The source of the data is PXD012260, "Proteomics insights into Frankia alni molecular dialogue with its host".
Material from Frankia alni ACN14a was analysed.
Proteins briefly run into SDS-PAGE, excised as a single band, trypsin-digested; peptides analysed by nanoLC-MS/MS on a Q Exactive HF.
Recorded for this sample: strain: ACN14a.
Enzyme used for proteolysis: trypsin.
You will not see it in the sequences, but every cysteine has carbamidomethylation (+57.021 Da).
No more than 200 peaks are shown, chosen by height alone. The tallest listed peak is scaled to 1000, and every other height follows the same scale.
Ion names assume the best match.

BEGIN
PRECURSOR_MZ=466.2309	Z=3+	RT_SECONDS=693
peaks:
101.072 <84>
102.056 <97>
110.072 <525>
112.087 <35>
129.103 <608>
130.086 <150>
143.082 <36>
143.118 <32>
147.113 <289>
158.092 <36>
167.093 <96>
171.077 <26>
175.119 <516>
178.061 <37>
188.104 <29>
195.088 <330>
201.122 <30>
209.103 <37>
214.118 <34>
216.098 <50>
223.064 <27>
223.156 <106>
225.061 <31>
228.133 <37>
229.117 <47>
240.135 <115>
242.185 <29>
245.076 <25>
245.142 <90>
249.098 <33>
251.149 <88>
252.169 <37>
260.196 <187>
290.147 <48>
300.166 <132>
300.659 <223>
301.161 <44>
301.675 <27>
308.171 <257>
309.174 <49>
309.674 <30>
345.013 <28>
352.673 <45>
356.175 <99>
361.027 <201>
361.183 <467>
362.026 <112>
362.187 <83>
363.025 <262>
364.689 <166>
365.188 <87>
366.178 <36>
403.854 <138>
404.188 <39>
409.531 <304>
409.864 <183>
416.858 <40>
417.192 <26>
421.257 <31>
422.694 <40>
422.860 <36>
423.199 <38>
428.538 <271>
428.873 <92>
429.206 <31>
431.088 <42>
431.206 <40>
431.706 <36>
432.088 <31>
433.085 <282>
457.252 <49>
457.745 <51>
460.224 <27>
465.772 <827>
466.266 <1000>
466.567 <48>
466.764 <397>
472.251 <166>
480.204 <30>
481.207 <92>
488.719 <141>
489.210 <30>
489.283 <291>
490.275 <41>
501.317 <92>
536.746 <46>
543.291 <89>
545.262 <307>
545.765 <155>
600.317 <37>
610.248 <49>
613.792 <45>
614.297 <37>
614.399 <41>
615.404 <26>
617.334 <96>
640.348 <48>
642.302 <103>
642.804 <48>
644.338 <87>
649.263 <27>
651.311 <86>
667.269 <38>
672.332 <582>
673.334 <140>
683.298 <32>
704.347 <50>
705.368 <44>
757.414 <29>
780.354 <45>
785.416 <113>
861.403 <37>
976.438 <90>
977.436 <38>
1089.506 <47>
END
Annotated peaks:
| m/z | ion |
|---|---|
| 101.072 | Imm-Q |
| 102.056 | Imm-E |
| 110.072 | Imm-H |
| 112.087 | Imm-R-NH3 |
| 143.118 | a2 |
| 158.092 | y1-NH3 |
| 167.093 | GH-CO internal |
| 175.119 | y1 |
| 195.088 | GH internal |
| 201.122 | LD-CO internal |
| 223.156 | HL-CO internal |
| 229.117 | LD internal |
| 245.076 | DE internal |
| 245.142 | y4++ |
| 251.149 | HL internal |
| 290.147 | y2 |
| 300.166 | y5-H2O++ |
| 300.659 | y5-NH3++ |
| 301.161 | y5-NH3++ isotope |
| 308.171 | b3 |
| 309.174 | b3 isotope |
| 361.183 | y3 |
| 362.187 | y3 isotope |
| 364.689 | y6-H2O++ |
| 365.188 | y6-H2O++ isotope |
| 366.178 | HLD internal |
| 409.531 | y10+++ |
| 409.864 | y10+++ isotope |
| 421.257 | b4 |
| 422.694 | y7-NH3++ |
| 423.199 | GHLD internal |
| 428.538 | y11+++ |
| 428.873 | y11+++ isotope |
| 429.206 | y11+++ 2nd isotope |
| 431.206 | y7++ |
| 431.706 | y7++ isotope |
| 460.224 | precursor-H2O+++ |
| 472.251 | y4-NH3 |
| 480.204 | y8-NH3++ |
| 481.207 | HLDD internal |
| 488.719 | y8++ |
| 489.283 | y4 |
| 536.746 | y9-NH3++ |
| 545.262 | y9++ |
| 545.765 | y9++ isotope |
| 600.317 | y5-NH3 |
| 613.792 | y10++ |
| 614.297 | y10++ isotope |
| 617.334 | y5 |
| 642.302 | y11++ |
| 642.804 | y11++ isotope |
| 651.311 | b6 |
| 780.354 | b7 |
| 861.403 | y7 |
| 976.438 | y8 |
| 977.436 | y8 isotope |
| 1089.506 | y9 |
Hits: {"LGHLDDEQKADR": "99%"}
Modified residues: none
Elemental formula: C57H93N19O22
Calculated mass: 1395.6743 Da
Error: -2.4 ppm
Explained intensity: 49%
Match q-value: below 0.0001
Source protein: Helicase (FRAAL6330, Q0RC74)
Location: 1226-1237
Organism: Frankia alni
Precursor neutral mass: 1395.671 Da
Order taken from the database: none